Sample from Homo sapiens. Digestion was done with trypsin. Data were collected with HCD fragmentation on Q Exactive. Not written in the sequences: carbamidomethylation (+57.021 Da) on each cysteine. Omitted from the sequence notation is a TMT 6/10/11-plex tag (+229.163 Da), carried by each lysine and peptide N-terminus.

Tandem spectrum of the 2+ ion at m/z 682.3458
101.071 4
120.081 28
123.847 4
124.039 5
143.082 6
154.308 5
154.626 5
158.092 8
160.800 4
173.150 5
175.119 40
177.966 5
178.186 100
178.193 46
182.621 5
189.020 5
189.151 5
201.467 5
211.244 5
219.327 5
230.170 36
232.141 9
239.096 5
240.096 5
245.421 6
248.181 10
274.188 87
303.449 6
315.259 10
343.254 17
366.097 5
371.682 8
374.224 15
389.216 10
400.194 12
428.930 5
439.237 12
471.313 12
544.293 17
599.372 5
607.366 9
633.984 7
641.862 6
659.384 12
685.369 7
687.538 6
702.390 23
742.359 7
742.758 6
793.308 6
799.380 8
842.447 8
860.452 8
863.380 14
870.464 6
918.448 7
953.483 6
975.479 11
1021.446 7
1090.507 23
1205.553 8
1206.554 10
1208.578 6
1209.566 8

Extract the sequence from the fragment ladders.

Given a precursor m/z of 682.3458 and a charge of 2+, the neutral mass equals 1362.677 Da.

The y series goes from the C-terminus, and its starting value is water plus a proton (19.018):
y1 175.119: +156.101 = R
y2 274.188: +99.069 = V
y3 389.216: +115.028 = D
y(n) 1021.446: +632.230 = a gap, not read here
Beyond the last y ion, up to the whole peptide (MH+): 342.24 = L/I with the terminal +229.16

Starting from a proton (1.007), the b series reads from the N-terminus:
b1 343.254: +342.247 = L/I with the terminal +229.16
b2 471.313: +128.059 = Q
b3 599.372: +128.059 = Q
b5 860.452: +261.080 = maybe C(+57.02) + T, or M(+15.99) + N; order not shown
b6 975.479: +115.027 = D
b7 1090.507: +115.028 = D
Taking water and the last b ion from MH+ leaves 255.17 = maybe R + V; order not shown

That gives LQQ<261.080>DDVR; these steps do not settle the rest. I and L are not distinguished.

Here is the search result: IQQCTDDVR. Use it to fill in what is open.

261.080 Da is C(cam)T, whose residues add up to 261.078.
Its calculated mass is 1362.676 Da, and the precursor gives 1362.677.

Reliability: high
Annotation: y2 = 274.19, y1 = 175.12, whole tag = 230.17, b7 = 1090.51, b1 = 343.25, b2 = 471.31, b6 = 975.48, y3 = 389.22, a1 = 315.26, y1-NH3 = 158.09, b5 = 860.45, b5-H2O = 842.45, y8 = 1021.45, b3 = 599.37, imm Q = 101.07